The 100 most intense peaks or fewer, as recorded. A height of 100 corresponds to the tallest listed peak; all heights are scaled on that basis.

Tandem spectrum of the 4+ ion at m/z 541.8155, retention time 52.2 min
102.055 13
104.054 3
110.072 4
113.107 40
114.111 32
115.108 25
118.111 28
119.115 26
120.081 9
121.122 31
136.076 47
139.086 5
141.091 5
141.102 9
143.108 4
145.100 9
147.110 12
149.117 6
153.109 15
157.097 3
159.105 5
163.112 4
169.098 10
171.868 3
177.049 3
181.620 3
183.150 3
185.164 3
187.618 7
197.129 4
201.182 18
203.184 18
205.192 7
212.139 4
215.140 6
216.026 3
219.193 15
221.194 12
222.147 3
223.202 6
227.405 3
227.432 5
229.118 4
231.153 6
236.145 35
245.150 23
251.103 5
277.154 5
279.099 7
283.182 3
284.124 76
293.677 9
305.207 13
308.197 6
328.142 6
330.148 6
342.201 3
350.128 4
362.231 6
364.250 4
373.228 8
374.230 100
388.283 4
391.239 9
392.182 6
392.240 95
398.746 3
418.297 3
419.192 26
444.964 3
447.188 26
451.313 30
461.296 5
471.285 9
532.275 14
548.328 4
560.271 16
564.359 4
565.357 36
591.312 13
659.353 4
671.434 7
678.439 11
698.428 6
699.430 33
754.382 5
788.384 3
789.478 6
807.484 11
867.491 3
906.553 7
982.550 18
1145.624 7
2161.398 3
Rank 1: (+304.21)-SPPLPADYLVEINK(+304.21) (very strong, 99%)
Mods: an iTRAQ 8-plex tag on the N-terminus and an iTRAQ 8-plex tag on K14 | Formula: C86[13C]14H162N22[15N]2O28 | Measured neutral mass: 2163.233 Da | Residues the ladder does not order: P2-L4, P5-D7
Fragment annotation:
102.055 → Imm-E
113.107 → reporter ion
114.111 → reporter ion
115.108 → reporter ion
118.111 → reporter ion
119.115 → reporter ion
121.122 → reporter ion
136.076 → Imm-Y
283.182 → y2²⁺
284.124 → internal PAD
308.197 → internal PPL
342.201 → internal LVE
364.250 → a1
392.182 → internal DYL
392.240 → b1
451.313 → y1
461.296 → a2
471.285 → b2-H2O
548.328 → y2-NH3
560.271 → internal PADYL
565.357 → y2
591.312 → internal PPLPAD
671.434 → a4
678.439 → y3
699.430 → b4
789.478 → y4-H2O
807.484 → y4
906.553 → y5
982.550 → b7
1145.624 → b8

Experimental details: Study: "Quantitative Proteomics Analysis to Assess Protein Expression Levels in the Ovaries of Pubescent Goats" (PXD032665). Species of origin: Capra hircus. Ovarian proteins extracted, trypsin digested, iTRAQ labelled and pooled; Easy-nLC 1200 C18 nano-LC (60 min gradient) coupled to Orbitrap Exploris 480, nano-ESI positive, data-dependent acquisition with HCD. Sample conditions: strain: Anhui white goat; material: ovary; itraq mix: prepubertal and pubertal ovaries. Protease used: trypsin.